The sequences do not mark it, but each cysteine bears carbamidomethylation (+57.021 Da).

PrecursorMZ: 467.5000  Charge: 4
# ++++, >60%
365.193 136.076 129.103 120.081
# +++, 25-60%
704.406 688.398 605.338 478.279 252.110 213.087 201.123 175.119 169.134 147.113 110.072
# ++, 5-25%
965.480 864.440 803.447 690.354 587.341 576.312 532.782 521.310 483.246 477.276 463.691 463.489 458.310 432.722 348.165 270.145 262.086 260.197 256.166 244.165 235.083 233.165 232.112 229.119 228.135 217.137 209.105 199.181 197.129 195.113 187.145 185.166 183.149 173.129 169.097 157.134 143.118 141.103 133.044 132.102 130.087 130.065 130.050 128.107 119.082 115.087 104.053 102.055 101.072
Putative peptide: NHLLPDIVTCVQSSRK
Certainty: confident, 99%
Mods: only the fixed ones; Calculated monoisotopic mass: 1865.9782 Da; Precursor mass error: -3.9 ppm; Cleavages seen: 11 of 15; Organism: Homo sapiens; Residues whose order the peaks leave open: N1-H2, P5-D6, S13-R15
Fragment matches: y1 147.11, y4 477.28, y5 605.34, y6 704.41, y7 864.44, y7^2 432.72, y8 965.48, y8^2 483.25, y9^2 532.78, b2 252.11, b3 365.19, b4 478.28, b6 690.35, b7 803.45, y1-H2O 129.10, y1-NH3 130.09, b2-NH3 235.08, b3-NH3 348.17, imm Q 101.07, imm H 110.07, imm C(cam) 133.04

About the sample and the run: The sample was taken from Homo sapiens. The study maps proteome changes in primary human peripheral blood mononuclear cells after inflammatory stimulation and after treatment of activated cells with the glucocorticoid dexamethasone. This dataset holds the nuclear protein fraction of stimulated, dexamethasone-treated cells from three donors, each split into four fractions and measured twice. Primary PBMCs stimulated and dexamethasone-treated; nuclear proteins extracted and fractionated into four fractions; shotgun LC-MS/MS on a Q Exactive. Sample conditions: material: peripheral blood mononuclear cells; treatment: inflammatory stimulation plus dexamethasone; extract: nuclear proteins; method: Q Exactive LC-MS/MS. The digestion used trypsin. MS2 fragmentation method: HCD.